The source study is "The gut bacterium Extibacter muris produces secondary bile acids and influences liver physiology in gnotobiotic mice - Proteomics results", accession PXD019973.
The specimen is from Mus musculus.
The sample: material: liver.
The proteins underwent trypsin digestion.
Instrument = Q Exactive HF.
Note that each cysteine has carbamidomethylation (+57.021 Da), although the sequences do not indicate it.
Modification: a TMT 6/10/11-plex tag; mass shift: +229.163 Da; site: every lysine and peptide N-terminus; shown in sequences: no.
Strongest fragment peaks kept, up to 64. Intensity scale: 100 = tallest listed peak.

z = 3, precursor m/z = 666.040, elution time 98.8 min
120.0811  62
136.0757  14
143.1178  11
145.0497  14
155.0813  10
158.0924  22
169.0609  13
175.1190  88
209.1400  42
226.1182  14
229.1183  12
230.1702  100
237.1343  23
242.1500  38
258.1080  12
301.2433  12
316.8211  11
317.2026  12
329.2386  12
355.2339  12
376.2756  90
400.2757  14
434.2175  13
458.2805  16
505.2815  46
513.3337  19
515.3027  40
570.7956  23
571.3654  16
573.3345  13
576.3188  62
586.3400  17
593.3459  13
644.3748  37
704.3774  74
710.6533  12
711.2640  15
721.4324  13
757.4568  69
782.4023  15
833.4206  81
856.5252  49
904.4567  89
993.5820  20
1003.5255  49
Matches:
1. SSTAQEAVHVIAGLLDR (very strong, 99%)
Theoretical neutral mass: 1995.0952 Da; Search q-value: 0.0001; From protein: Secernin-2 (Scrn2, Q8VCA8); Species: Mus musculus; Measured neutral mass: 1995.098 Da; Residues the ladder does not order: S2-T3, G13-D16
Peak identities: 158.0924 -> y1-NH3 | 175.1190 -> y1 | 209.1400 -> internal VH-CO | 229.1183 -> internal LD | 230.1702 -> tag ion | 237.1343 -> internal VH | 242.1500 -> internal IAG | 258.1080 -> internal QE | 317.2026 -> b1 | 355.2339 -> internal IAGL | 505.2815 -> b3 | 570.7956 -> b9++ | 573.3345 -> y5 | 576.3188 -> b4 | 644.3748 -> y6 | 704.3774 -> b5 | 757.4568 -> y7 | 833.4206 -> b6 | 856.5252 -> y8 | 904.4567 -> b7 | 993.5820 -> y9 | 1003.5255 -> b8